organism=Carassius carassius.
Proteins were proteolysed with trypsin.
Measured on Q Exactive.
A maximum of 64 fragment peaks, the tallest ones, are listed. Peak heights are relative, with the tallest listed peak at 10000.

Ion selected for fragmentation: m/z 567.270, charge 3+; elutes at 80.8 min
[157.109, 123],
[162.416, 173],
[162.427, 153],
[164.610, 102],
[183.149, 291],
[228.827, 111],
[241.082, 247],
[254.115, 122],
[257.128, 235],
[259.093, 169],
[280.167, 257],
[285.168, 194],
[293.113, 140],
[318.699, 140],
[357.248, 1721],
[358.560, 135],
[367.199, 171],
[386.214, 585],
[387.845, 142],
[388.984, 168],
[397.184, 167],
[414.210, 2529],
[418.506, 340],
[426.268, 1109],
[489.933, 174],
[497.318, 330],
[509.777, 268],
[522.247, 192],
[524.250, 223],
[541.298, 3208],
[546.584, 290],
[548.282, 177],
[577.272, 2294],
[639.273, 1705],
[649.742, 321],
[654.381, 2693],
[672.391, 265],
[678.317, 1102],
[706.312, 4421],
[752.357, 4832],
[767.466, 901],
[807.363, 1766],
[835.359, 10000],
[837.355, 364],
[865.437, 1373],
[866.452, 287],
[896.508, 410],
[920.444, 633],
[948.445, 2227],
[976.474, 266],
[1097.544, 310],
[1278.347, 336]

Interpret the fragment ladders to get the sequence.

The precursor's neutral mass is 1698.788 Da, given m/z 567.270 and charge 3+.

y ladder, read from the C-terminal end, beginning with water plus a proton (19.018):
y? 357.248: +338.230 = a gap of unknown composition
y? 524.250: +167.002 = S(+79.97)
y? 639.273: +115.023 = D
y? 752.357: +113.084 = L/I
y? 865.437: +113.080 = L/I
Beyond the last y ion, up to the whole peptide (MH+): 834.36 = a gap of unknown composition

b ions: N-terminus first, starting mass one proton (1.007):
b2 285.168: +284.161 = a gap that could be Q + R
b3 414.210: +129.042 = E
b4 577.272: +163.062 = Y
b5 706.312: +129.040 = E
b6 835.359: +129.047 = E
b7 948.445: +113.086 = L/I

These singly charged ions give only part of the sequence: [284.161]EYEELLDS(+79.97)[338.230]. I and L are not distinguished.

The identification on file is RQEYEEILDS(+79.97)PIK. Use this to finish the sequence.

RQ accounts for the 284.161 gap (calc. 284.160).
PIK accounts for the 338.230 gap (calc. 338.232).
The whole peptide comes to 1698.787 Da, against 1698.788 measured.

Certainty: 0.99
Peaks accounted for:
- 357.25: y3
- 524.25: y4
- 639.27: y5
- 752.36: y6
- 865.44: y7
- 285.17: b2
- 414.21: b3
- 577.27: b4
- 706.31: b5
- 835.36: b6
- 948.45: b7
- 426.27: y4-H3PO4
- 254.12: y4-NH3++
- 541.30: y5-H3PO4
- 654.38: y6-H3PO4
- 767.47: y7-H3PO4
- 896.51: y8-H3PO4
- 976.47: y8-H2O
- 397.18: b3-NH3
- 386.21: a3
- 678.32: a5
- 807.36: a6
- 920.44: a7
- 241.08: EE-H2O internal
- 259.09: EE internal
- 293.11: EY internal